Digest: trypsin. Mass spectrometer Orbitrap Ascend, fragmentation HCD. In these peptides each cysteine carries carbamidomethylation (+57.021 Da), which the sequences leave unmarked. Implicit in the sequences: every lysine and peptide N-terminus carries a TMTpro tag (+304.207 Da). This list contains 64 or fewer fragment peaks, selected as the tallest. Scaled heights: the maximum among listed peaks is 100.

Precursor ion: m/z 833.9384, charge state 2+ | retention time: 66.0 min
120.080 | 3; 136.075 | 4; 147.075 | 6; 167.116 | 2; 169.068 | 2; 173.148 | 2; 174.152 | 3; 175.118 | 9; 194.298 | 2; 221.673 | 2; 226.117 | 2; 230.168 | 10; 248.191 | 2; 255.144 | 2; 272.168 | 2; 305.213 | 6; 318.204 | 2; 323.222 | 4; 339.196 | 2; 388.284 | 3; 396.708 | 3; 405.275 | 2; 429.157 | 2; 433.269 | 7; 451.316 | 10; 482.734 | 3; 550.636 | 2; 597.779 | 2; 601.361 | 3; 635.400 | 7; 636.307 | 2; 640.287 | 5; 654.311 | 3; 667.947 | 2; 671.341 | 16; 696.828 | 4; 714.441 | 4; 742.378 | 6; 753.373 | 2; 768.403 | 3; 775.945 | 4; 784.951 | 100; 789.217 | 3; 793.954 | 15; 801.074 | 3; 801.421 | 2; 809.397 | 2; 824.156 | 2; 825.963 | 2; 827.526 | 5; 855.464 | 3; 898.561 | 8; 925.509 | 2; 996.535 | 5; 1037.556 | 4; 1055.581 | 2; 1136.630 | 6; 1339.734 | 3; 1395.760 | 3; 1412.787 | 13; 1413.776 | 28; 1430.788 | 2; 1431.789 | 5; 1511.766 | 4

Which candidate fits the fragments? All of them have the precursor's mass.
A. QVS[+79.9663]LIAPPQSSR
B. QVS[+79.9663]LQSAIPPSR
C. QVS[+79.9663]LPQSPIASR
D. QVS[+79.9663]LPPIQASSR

QVS[+79.9663]LIAPPQSSR (A).

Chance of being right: 99%
Annotated peaks:
784.951 → parent-H3PO4++
671.341 → y6
175.118 → y1
898.561 → b6-H3PO4
433.269 → b1
742.378 → y7
305.213 → cleaved tag
1136.630 → y11-H3PO4
996.535 → b6
827.526 → b5-H3PO4
1037.556 → y10-H3PO4
714.441 → b4-H3PO4
601.361 → b3-H3PO4
855.464 → y8
654.311 → y6-NH3
925.509 → b5
405.275 → a1
226.117 → int PQ